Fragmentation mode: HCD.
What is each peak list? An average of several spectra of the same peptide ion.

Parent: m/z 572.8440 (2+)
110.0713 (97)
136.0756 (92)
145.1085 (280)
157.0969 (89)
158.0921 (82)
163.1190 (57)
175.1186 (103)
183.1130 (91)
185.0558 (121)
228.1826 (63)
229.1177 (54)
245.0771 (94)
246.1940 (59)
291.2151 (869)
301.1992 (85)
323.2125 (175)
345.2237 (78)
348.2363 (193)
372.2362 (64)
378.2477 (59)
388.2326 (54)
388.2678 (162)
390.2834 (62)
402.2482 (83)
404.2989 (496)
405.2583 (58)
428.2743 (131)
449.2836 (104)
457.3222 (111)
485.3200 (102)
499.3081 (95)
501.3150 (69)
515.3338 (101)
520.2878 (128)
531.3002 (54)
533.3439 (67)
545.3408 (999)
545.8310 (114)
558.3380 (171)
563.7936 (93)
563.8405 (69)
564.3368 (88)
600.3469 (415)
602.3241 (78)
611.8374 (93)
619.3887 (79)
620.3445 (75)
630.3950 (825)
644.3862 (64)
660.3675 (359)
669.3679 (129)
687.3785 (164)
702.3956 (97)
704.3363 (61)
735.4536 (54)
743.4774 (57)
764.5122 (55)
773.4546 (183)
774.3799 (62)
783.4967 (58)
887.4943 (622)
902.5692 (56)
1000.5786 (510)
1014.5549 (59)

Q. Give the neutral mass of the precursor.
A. Taking the proton mass 1.00728 off the m/z and then multiplying by 2 gives 1143.673 Da.

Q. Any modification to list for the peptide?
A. Yes (an iTRAQ 4-plex tag on the N-terminus).

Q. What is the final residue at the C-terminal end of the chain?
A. Arginine (R).

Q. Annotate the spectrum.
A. 545.3408 y5+ | 887.4943 y8+ | 600.3469 b4+ | 660.3675 y6+ | 145.1085 cleaved tag | 773.4546 y7+ | 687.3785 b5+ | 669.3679 b5-H2O+ | 457.3222 a3+ | 175.1186 y1+ | 485.3200 b3+ | 564.3368 p-H2O++ isotope | 158.0921 y1-NH3+ | 345.2237 y3+ | 563.8405 p-H2O++ | 372.2362 b2+

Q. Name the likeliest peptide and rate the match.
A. (+144.10)-LNLDSIIGR 99%

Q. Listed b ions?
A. b2, b3, b4 and b5.

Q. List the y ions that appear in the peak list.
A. y1, y3, y5, y6, y7 and y8.